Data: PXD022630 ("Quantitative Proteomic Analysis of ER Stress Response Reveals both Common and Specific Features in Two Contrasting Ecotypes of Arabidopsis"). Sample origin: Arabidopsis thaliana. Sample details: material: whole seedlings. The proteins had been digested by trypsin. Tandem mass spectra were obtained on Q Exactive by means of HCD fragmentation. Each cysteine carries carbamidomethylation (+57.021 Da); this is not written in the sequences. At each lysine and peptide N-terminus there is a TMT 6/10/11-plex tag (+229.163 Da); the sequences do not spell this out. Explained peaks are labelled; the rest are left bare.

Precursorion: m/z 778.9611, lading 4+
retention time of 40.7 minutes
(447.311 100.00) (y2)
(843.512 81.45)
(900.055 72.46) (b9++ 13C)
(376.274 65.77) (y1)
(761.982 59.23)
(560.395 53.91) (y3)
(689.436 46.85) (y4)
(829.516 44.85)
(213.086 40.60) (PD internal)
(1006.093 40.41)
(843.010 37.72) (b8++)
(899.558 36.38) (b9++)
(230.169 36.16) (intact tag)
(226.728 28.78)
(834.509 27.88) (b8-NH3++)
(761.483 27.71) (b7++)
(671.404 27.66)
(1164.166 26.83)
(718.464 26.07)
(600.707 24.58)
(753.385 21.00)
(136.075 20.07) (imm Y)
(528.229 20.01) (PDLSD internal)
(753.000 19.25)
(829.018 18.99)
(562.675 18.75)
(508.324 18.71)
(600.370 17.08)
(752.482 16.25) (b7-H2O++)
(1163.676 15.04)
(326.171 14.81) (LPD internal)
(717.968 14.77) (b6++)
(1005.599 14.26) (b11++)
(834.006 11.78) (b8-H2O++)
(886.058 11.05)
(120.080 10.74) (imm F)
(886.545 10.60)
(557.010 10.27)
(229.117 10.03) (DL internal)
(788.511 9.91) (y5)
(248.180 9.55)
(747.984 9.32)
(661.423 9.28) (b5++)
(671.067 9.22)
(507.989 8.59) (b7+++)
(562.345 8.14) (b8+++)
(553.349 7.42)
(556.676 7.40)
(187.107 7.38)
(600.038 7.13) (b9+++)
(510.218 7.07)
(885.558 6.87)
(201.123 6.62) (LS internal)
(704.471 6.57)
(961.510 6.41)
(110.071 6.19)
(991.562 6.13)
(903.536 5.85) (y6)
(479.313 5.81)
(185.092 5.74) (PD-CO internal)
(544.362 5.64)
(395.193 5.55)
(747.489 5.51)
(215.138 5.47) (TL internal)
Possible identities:
* KKFETLSYLPDLSDVELAK, 99%
Modifications: only the fixed ones
Molecular formula: C133[13C]16H242N26[15N]4O40
Calculated monoisotopic mass: 3111.8243 Da
Precursor mass error: -2.9 ppm
Share of listed intensity explained: 54%
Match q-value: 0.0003
Precursor neutral mass: 3111.815 Da